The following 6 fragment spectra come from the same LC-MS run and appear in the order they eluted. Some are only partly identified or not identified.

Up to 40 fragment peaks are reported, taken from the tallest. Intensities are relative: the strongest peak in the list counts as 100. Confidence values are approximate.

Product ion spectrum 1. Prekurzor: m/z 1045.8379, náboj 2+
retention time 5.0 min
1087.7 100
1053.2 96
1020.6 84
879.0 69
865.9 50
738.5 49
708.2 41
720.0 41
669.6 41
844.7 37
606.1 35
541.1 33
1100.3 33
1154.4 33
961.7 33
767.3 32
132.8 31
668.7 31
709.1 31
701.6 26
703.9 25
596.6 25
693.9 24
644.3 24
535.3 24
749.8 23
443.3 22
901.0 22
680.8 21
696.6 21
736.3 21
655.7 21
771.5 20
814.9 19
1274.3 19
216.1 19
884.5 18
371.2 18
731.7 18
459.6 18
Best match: none found
Neutral mass: 2089.661 Da

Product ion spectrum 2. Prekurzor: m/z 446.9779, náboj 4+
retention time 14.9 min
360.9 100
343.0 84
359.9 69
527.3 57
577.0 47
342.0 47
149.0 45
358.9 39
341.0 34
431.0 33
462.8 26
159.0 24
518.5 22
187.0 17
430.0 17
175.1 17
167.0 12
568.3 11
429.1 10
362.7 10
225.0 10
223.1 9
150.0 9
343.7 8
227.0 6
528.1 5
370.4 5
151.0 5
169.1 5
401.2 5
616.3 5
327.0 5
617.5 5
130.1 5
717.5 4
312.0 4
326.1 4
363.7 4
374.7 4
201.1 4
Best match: no reliable match
Neutral mass: 1783.882 Da

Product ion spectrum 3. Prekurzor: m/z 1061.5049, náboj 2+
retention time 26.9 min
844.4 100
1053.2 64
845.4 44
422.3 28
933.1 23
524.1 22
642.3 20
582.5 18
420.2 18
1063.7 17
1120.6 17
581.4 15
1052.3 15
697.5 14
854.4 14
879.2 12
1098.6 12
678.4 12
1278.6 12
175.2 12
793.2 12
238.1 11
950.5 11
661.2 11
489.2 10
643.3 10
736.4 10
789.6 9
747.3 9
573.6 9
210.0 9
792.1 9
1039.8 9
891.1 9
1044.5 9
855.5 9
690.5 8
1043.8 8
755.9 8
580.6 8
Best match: no confident match
Neutral mass: 2120.995 Da

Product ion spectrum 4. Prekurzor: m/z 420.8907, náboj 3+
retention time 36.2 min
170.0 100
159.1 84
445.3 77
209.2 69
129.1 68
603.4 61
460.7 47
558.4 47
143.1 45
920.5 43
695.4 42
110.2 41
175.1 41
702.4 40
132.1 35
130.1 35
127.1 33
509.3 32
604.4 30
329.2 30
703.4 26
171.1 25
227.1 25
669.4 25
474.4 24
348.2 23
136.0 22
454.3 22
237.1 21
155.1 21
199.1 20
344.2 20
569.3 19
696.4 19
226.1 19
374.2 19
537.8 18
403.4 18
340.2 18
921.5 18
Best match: WGPPQHLAQAR
Posterior probability: 0.98
Calculated mass: 1259.6523 Da | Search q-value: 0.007 | Neutral mass: 1259.650 Da | Order taken from the database: P4-Q5, Q9-A10
Fragment matches: 175.1: y1, 374.2: y3, 445.3: y4, 558.4: y5, 695.4: y6, 348.2: y6++, 920.5: y8, 460.7: y8++, 509.3: y9++, 537.8: y10++, 226.1: b2-H2O, 340.2: y9+++ or y6-NH3++, 110.2: Imm-H, 159.1: Imm-W, 696.4: y6 isotope, 921.5: y8 isotope

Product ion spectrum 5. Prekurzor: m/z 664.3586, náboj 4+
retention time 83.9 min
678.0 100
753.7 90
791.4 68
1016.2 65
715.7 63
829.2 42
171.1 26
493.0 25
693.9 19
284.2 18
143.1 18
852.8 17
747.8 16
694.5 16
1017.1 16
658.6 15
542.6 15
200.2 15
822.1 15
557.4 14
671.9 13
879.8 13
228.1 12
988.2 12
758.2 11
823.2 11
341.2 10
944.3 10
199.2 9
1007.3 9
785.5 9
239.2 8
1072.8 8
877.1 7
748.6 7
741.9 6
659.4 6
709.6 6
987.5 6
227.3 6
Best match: VALLNIGSEDQKGTDEIRDAAAVLR
Posterior probability: 0.99
Calculated mass: 2653.4035 Da | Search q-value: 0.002 | Neutral mass: 2653.405 Da | Order taken from the database: G13-D15, I17-R25
Fragment matches: 493.0: y9++, 557.4: y10++, 693.9: y13++, 758.2: y14++, 822.1: y15++, 879.8: y16++, 944.3: y17++, 987.5: y18++, 1016.2: y19++, 678.0: y19+++, 1072.8: y20++, 753.7: y21+++, 791.4: y22+++, 829.2: y23+++, 852.8: y24+++, 171.1: b2, 284.2: b3, 199.2: b4++, 143.1: a2, 715.7: y20+++ or y7

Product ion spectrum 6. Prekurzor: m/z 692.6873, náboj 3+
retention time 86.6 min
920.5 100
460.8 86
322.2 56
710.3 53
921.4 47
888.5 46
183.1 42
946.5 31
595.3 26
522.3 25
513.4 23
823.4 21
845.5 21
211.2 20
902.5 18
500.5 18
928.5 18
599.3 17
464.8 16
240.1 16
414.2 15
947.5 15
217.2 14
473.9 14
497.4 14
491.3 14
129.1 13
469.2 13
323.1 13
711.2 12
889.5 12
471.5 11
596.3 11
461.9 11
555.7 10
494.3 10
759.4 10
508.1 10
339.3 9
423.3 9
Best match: MLDRLTDTPIPLDTGDFR
Posterior probability: 0.99
Calculated mass: 2075.0357 Da | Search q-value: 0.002 | Neutral mass: 2075.040 Da | Order taken from the database: M1-D7, G15-D16, F17-R18
Fragment matches: 322.2: y2, 494.3: y4, 595.3: y5, 710.3: y6, 823.4: y7, 920.5: y8, 460.8: y8++, 845.5: b7, 423.3: b7++, 946.5: b8, 473.9: b8++, 522.3: b9++, 902.5: y8-H2O, 928.5: b8-H2O, 513.4: b9-H2O++, 217.2: a2, 596.3: y5 isotope, 711.2: y6 isotope, 921.4: y8 isotope, 947.5: b8 isotope

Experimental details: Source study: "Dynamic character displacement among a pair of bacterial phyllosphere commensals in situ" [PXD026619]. Organisms in this study: Rhizobium sp. Leaf68 and Sphingomonas sp. Leaf257. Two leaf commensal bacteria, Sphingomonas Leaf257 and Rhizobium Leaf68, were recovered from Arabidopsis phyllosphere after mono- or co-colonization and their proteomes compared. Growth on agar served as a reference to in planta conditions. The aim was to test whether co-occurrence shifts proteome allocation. The proteins underwent trypsin digestion. Spectra from Orbitrap Fusion, fragmentation method HCD. Fragment m/z values are accurate only to about 0.5.